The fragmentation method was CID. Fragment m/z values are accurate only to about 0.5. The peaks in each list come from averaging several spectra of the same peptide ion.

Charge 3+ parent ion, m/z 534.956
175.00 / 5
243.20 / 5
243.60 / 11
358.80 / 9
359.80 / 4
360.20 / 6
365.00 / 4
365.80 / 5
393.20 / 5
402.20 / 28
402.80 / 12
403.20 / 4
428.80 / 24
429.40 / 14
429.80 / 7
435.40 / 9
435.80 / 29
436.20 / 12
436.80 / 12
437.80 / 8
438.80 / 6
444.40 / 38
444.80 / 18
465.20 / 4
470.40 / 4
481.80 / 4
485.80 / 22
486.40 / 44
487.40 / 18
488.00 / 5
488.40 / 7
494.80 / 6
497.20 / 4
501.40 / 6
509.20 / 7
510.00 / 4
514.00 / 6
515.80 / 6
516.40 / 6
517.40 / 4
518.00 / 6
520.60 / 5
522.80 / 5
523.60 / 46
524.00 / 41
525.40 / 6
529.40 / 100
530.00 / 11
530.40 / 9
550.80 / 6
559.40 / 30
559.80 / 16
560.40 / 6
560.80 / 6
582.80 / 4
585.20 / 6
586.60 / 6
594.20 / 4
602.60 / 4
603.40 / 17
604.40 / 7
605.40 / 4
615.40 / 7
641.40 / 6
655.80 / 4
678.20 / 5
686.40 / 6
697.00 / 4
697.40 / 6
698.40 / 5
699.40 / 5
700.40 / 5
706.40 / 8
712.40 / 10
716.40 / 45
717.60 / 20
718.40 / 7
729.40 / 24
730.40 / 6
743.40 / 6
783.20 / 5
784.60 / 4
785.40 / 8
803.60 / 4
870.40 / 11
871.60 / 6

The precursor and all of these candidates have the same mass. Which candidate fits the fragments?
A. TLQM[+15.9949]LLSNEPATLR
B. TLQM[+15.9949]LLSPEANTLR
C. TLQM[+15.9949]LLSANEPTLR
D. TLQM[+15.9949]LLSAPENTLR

C
How many b and y ions does each candidate match? 6 for A, 5 for B, 10 for C and 7 for D.

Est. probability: 0.99
Marked peaks:
* 529.40 = parent-H2O+++
* 716.40 = b(6)+
* 486.40 = y(4)+
* 444.40 = y(8)++
* 559.40 = b(10)++
* 402.20 = b(7)++
* 428.80 = b(8)-H2O++
* 729.40 = y(6)+
* 485.80 = b(9)-H2O++
* 717.60 = b(6)+ iso1
* 487.40 = y(4)+ iso1
* 603.40 = b(5)+
* 243.60 = y(4)++
* 712.40 = y(6)-NH3+
* 435.40 = y(8)-H2O++
* 785.40 = b(7)-H2O+
* 604.40 = b(5)+ iso1
* 615.40 = y(5)+
* 730.40 = y(6)+ iso1
* 803.60 = b(7)+